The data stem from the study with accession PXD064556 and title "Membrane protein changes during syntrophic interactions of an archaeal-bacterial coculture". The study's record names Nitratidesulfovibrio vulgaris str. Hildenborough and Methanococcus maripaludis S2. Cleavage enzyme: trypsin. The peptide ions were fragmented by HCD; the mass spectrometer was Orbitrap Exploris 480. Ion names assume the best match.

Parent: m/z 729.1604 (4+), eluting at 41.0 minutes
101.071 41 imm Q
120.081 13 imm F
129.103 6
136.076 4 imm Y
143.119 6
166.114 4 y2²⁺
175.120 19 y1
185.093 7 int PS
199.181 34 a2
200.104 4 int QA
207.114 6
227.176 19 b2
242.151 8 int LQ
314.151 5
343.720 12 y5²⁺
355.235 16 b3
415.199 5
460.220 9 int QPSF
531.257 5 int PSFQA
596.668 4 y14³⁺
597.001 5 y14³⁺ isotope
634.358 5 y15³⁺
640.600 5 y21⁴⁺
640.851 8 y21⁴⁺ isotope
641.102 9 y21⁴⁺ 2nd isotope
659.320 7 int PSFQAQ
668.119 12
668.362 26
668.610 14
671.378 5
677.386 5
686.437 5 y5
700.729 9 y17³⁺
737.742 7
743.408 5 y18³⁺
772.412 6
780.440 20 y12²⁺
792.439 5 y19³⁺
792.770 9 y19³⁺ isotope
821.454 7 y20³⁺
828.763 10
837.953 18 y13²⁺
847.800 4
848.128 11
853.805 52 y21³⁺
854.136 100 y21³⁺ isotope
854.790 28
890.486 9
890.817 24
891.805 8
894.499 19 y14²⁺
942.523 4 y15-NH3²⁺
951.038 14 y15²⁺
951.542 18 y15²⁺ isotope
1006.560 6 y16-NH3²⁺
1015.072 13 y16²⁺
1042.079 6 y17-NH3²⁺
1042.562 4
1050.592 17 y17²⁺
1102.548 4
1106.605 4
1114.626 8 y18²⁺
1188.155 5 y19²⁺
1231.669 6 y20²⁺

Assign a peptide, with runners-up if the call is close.
1. LLQPSFQAQLLDTYLQRPDLLERR	very strong